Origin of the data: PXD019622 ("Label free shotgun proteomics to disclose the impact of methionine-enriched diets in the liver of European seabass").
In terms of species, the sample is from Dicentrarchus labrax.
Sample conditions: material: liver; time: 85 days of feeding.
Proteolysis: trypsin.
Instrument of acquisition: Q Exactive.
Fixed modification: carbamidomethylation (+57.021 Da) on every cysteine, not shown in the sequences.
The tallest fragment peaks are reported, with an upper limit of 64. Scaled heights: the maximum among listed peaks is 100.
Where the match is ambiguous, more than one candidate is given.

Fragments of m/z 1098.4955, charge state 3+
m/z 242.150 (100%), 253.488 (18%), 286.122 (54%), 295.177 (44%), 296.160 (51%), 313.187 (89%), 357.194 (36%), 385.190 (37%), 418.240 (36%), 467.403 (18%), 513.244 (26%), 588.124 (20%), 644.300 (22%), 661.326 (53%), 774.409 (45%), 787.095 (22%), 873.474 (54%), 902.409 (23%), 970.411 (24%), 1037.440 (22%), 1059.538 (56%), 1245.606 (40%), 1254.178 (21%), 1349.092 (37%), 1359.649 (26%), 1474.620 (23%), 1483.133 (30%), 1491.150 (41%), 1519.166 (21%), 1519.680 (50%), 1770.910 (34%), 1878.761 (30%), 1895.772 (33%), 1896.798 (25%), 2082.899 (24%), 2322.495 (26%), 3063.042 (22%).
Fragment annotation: 418.24: y3 +KDR; 661.33: y5 +NE; 774.41: y6 +I; 873.47: y7 +V; 1059.54: y9 +GE; 1245.61: y11 +GE; 1359.65: y12 +N; 1519.68: y13 +C; 1895.77: y16 +CTD; 1491.15: y26(2+); 242.15: b2 +QL; 313.19: b3 +A; 644.30: y5-17; 1878.76: y16-17; 295.18: b3-18; 296.16: b3-17; 286.12: PGM internal; 385.19: PGMV internal; 513.24: PGMVQ internal
Top candidate: QLAPGMVQQMQSVCTDCNGEGEVINEKDR
Assignment confidence: 90%
Molecular formula: C131H217N41O50S4 | Monoisotopic mass: 3292.4581 Da | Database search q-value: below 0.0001 | Protein: DnaJ homolog subfamily A member 2 (dnaja2b, A0A8C4IER4) | Position in protein: 174-202